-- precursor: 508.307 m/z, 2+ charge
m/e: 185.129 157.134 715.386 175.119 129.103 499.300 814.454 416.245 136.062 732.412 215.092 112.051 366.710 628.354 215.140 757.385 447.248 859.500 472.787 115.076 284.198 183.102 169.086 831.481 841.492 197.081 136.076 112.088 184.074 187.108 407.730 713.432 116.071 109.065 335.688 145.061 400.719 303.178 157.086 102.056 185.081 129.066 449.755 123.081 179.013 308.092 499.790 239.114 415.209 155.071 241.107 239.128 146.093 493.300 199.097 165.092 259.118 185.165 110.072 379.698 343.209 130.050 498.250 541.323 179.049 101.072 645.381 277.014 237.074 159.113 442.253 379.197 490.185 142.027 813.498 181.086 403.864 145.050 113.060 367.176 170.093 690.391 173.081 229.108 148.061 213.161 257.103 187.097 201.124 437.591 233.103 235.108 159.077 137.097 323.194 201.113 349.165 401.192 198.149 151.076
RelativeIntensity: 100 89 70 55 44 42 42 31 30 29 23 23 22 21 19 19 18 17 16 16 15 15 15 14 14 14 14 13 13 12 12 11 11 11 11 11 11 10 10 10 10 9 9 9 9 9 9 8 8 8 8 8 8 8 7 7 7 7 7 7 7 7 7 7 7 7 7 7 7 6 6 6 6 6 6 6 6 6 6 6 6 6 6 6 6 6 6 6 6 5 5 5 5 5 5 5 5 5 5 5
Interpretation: ALVSSVRQR
Posterior probability: 0.99
Other candidates: n/a
Molecular formula: C42H78N16O13
Intensity explained: 50%
Backbone bonds with an ion: 6 of 8
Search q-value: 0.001
Protein match: Albumin (Alb, P07724)
Species: Mus musculus
Residues the ladder does not order: S5-R7
Annotated peaks:
- 175.119: y1
- 303.178: y2
- 645.381: y5
- 323.194: y5^2
- 732.412: y6
- 366.710: y6^2
- 831.481: y7
- 416.245: y7^2
- 472.787: y8^2
- 185.129: b2
- 284.198: b3
- 713.432: b7
- 841.492: b8
- 442.253: y3-NH3
- 541.323: y4-NH3
- 628.354: y5-NH3
- 715.386: y6-NH3
- 814.454: y7-NH3
- 407.730: y7-NH3^2
- 157.134: a2
- 813.498: a8
- 499.300: precursor-H2O^2
- 499.790: precursor-NH3^2
- 159.113: int. VS-CO
- 185.165: int. LV-CO
- 187.108: int. VS
- 213.161: int. LV
- 343.209: int. SVR
- 101.072: Q immonium
- 112.088: R-NH3 immonium

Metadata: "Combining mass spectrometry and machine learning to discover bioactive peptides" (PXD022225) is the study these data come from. The sample material stems from Mus musculus. Recorded for this sample: material: brain; strain: C57BL/KS; genotype: Lepr db/+; health: lean control; time: age 15 weeks. No protease step here; the peptides were measured undigested. Peptide fragmentation: HCD.